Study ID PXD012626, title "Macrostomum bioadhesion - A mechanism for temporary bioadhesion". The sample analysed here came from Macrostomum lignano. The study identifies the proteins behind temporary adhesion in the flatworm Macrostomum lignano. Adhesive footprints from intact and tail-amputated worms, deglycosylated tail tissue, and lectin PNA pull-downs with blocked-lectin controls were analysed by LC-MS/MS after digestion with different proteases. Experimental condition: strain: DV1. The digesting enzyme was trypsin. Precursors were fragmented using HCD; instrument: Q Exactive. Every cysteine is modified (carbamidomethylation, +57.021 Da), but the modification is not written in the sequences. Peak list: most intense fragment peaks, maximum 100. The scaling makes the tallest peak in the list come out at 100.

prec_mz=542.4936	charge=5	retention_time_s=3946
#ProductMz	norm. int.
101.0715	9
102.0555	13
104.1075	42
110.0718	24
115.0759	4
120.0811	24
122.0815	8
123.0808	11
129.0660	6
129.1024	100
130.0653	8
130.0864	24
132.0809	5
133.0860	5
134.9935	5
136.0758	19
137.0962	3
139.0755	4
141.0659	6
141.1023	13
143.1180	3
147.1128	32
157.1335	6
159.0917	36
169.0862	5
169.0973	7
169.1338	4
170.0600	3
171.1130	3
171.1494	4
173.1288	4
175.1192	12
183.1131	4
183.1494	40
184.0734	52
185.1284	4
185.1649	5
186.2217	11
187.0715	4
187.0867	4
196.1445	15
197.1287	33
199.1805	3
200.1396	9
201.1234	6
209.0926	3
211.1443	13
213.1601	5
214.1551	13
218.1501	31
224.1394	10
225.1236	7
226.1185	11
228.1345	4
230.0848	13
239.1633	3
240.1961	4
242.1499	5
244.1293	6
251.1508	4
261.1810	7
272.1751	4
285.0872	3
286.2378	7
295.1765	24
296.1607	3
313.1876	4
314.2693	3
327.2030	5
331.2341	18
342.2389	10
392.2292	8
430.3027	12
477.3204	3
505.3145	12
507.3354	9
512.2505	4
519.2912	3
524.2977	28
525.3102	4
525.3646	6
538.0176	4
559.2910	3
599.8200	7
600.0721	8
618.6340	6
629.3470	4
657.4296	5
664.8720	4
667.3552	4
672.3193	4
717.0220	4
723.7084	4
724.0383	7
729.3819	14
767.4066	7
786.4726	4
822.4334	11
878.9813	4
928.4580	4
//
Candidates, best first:
- QLAPIWDKLGEEYKNHENIVIAK - high
Formula: C124H194N32O36; Matched intensity: 42%; Backbone bonds with an ion: 11 of 22; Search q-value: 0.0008; Order not fixed by the main ion series: Q1-L2, P4-W6, D7-E12, Y13-K14, N15-H16, N18-I19
Labelled peaks: 101.0715 -> a1, 102.0555 -> immonium E, 110.0718 -> immonium H, 129.1024 -> y1-H2O, 130.0864 -> y1-NH3, 136.0758 -> immonium Y, 147.1128 -> y1, 159.0917 -> immonium W, 200.1396 -> y2-H2O, 201.1234 -> y2-NH3, 214.1551 -> a2, 218.1501 -> y2, 224.1394 -> b2-H2O, 225.1236 -> b2-NH3, 242.1499 -> b2, 295.1765 -> b3-H2O, 296.1607 -> b3-NH3, 313.1876 -> b3, 327.2030 -> internal NIV, 331.2341 -> y3, 392.2292 -> b4-H2O, 430.3027 -> y4, 505.3145 -> b5-H2O, 512.2505 -> internal PIWD, 519.2912 -> y9++, 657.4296 -> y6, 664.8720 -> y11++, 667.3552 -> y17+++, 786.4726 -> y7